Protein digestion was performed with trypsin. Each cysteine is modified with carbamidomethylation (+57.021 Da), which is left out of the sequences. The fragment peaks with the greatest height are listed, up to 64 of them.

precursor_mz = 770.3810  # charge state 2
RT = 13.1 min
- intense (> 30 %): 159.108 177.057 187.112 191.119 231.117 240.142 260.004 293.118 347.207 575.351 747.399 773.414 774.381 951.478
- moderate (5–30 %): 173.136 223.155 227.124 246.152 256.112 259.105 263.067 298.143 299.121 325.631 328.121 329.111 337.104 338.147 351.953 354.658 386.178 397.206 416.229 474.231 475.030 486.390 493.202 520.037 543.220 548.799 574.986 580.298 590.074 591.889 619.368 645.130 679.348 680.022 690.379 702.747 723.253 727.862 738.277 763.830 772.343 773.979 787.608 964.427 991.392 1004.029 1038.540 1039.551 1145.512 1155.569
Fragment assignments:
- 575.351: y5
- 690.379: y6 +D
- 747.399: y7 +G
Top candidate: SVGGSGGSGFGDSLVTR
Confidence: 90%
Monoisotopic mass: 1538.7325 Da; Bond coverage: 3 of 16; Precursor neutral mass: 1538.747 Da